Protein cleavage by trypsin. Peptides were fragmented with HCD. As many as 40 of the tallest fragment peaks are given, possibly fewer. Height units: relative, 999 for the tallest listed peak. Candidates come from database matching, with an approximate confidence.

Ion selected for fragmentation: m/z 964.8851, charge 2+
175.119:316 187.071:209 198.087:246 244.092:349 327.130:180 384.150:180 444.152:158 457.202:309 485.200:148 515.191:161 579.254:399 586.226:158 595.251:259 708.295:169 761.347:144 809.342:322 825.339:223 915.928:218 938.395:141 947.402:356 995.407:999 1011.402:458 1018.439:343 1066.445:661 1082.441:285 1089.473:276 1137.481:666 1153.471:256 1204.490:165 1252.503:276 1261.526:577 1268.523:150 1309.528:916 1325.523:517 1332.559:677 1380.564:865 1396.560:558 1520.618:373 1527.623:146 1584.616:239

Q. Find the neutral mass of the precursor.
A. Using (m/z − 1.00728) × 2, the mass is 1927.756 Da.

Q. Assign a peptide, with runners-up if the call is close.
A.
#1 ASGEGM[+15.9949]AGDAAGETEGSMER (prob. 0.98)

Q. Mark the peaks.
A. 175.12 y(1) | 187.07 internal GE | 198.09 b(3)-H2O | 244.09 internal GEG | 327.13 b(4)-H2O | 384.15 b(5)-H2O | 485.20 b(6)-CH4SO | 579.25 y(5) | 708.30 y(6) | 809.34 y(7) | 995.41 y(9) | 1066.45 y(10) | 1137.48 y(11) | 1252.50 y(12) | 1309.53 y(13) | 1380.56 y(14) | 1520.62 y(16)-CH4SO | 1584.62 y(16)

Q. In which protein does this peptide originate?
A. Transforming acidic coiled-coil-containing protein 2 (TACC2, O95359), residues 1357 to 1376.

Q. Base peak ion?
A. At m/z 995.407: y(9), corresponding to the last 9 residues (GETEGSMER), charge 1+.

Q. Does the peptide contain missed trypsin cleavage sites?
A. Zero missed sites.